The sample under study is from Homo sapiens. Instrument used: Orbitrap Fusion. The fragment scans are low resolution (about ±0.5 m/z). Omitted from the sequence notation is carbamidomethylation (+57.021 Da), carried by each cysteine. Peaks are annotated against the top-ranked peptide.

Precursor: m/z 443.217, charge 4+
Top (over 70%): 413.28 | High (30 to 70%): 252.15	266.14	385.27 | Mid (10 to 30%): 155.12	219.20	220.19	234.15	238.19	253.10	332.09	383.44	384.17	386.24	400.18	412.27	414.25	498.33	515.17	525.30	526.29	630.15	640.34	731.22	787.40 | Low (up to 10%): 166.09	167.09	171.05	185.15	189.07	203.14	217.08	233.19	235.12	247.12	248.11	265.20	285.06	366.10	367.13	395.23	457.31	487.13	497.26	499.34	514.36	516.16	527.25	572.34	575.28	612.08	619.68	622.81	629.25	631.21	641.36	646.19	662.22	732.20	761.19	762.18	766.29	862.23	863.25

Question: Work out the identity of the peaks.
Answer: 155.12 [y1 +K[+8.0142]], 252.15 [y2 +P], 514.36 [y4 +MM], 629.25 [y5 +D], 766.29 [y6 +H], 457.31 [y7^2 +F], 515.17 [y8^2 +D], 572.34 [y9^2 +D], 622.81 [y10^2 +T], 266.14 [b2 +R[+10.0083]V], 413.28 [b3 +F], 526.29 [b4 +I], 234.15 [y2-18], 497.26 [y4-17], 395.23 [b3-18], 238.19 [a2], 385.27 [a3], 498.33 [a4], 414.25 [b3 isotope], 527.25 [b4 isotope]

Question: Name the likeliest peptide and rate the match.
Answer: R[+10.0083]VFITDDFHDMMPK[+8.0142]
ID confidence: 0.99